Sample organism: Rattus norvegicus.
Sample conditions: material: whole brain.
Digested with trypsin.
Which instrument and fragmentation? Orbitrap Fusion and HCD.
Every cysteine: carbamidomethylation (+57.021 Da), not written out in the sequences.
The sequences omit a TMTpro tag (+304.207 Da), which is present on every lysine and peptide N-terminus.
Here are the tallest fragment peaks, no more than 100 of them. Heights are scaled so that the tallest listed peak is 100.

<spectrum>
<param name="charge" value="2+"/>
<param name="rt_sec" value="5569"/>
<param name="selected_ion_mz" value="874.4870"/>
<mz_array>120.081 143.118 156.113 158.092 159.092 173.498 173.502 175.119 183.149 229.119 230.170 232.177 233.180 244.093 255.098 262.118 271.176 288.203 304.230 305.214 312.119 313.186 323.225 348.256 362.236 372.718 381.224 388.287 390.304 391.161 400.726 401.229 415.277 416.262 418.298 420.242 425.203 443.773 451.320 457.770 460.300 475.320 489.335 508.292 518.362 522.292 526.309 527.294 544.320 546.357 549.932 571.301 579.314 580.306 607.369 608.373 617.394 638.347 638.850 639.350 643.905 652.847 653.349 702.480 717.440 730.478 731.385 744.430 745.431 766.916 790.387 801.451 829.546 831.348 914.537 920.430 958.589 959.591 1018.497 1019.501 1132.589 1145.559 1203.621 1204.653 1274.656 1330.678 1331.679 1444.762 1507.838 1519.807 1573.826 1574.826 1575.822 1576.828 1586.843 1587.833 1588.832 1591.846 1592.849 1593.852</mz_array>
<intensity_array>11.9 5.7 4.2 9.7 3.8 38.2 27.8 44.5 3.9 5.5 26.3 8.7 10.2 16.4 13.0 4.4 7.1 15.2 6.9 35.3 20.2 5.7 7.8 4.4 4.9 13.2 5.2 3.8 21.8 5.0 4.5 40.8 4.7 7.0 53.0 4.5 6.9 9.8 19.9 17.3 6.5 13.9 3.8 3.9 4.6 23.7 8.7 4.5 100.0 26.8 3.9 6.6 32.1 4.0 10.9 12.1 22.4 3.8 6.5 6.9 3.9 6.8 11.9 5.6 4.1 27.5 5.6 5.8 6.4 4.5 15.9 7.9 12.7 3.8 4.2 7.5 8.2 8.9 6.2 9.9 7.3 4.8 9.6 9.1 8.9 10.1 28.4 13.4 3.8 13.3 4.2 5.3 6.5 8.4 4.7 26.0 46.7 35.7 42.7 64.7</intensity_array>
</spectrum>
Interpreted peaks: y1 +R at 175.119, y2 +L at 288.203, y3 +Q at 416.262, y4 +Q at 544.320, y6 +MD at 790.387, y8 +VE at 1018.497, y12 at 1330.678, b1 +L at 418.298, b2 +G at 475.320, b3 +A at 546.357, b4 +A at 617.394, b5 +L at 730.478, b6 +V at 829.546, b7 +E at 958.589, b9 +MD at 1204.653, y1-NH3 at 158.092, y2-NH3 at 271.176, y4-H2O at 526.309, y4-NH3 at 527.294, a1 at 390.304, a3 at 518.362, a5 at 702.480, int GAAL at 313.186, cleaved tag at 305.214, b7 isotope at 959.591
Proposed peptide: LGAALVEMDQQLR (high)
Mods: only the fixed ones | Chemical formula: C69[13C]7H131N19[15N]2O23S | Precursor mass error: -1.6 ppm | Bonds covered: 11 of 12 | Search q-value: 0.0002 | Neutral mass: 1746.959 Da